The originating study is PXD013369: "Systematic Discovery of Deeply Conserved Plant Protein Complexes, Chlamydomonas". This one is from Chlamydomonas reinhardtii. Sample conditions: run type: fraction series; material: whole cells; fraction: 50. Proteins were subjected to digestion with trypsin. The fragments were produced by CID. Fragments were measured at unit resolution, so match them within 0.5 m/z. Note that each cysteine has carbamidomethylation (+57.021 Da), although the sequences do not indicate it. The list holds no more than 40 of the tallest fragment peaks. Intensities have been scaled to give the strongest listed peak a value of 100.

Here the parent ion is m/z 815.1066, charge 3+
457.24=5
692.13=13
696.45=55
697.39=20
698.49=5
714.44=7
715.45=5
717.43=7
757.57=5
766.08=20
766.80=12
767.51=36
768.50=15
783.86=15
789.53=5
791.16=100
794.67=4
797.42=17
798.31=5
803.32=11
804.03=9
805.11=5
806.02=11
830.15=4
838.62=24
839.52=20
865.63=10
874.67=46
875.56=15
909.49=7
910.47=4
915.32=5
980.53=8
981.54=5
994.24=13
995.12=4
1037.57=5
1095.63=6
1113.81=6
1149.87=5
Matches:
1) SAAGKPQAQPVAAASAGAAAAPAAPAAAK	90%
PTMs: none
Chemical formula: C105H175N33O34
Monoisotopic mass: 2442.2979 Da
Error: +0.0 ppm
Backbone bonds with an ion: 8 of 28
Protein match: Uncharacterized protein (CHLRE_09g400664v5, A0A2K3DEY4)
Location: 1032-1060
Taxon: Chlamydomonas reinhardtii
Measured neutral mass: 2442.298 Da
Order not fixed by the main ion series: S1-A16, P22-A24, P25-A27, A28-K29
Peaks accounted for:
  457.24 y5
  696.45 y8 +PAA
  767.51 y9 +A
  838.62 y10 +A
  909.49 y11 +A
  980.53 y12 +A
  1037.57 y13 +G
  874.67 b21++
  994.24 b24++ +PAA
  1113.81 b27++ +PAA
  830.15 b20-H2O++
  865.63 b21-H2O++
  803.32 y20++ or b19++
  697.39 y8 isotope
  768.50 y9 isotope
  910.47 y11 isotope
  981.54 y12 isotope